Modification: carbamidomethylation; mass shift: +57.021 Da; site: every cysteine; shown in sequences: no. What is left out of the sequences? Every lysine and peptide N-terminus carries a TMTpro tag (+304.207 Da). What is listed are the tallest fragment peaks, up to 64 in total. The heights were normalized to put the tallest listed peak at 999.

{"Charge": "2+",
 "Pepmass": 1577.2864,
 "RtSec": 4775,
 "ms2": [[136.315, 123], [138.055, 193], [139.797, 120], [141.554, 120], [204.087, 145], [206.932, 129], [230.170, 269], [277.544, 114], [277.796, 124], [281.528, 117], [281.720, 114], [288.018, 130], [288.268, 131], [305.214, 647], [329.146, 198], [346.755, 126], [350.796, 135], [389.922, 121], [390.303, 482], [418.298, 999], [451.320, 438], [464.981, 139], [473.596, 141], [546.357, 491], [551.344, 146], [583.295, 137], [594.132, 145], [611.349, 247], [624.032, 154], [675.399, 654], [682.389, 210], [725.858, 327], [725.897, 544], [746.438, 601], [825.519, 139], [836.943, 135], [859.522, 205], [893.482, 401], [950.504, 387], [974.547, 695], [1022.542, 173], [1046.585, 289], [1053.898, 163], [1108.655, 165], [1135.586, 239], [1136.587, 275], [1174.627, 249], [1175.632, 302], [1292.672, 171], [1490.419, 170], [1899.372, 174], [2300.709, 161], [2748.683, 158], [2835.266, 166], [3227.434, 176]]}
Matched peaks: 451.320 y1 | 611.349 y2 | 682.389 y3 | 893.482 y6 | 950.504 y7 | 1135.586 y10 | 418.298 b1 | 546.357 b2 | 675.399 b3 | 746.438 b4 | 859.522 b5 | 974.547 b6 | 1174.627 b8 | 390.303 a1 | 329.146 internal QEA | 305.214 intact tag | 1136.587 y10 M+1 | 1175.632 b8 M+1
Possible identities:
1. LQEALDAEMLEDEAGVGGAGPGGACK	high
Monoisotopic mass: 3152.5615 Da | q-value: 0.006 | Residues whose order the peaks leave open: A7-E8, M9-V16, G17-A19, P21-G23

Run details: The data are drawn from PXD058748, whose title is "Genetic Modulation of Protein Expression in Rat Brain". Species: Rattus norvegicus. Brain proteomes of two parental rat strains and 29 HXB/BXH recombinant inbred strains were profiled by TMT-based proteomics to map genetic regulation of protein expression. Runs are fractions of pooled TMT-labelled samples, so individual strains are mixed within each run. Sample conditions: material: whole brain. Enzyme used for proteolysis: trypsin. The peptide ions were fragmented by HCD; the mass spectrometer was Orbitrap Fusion.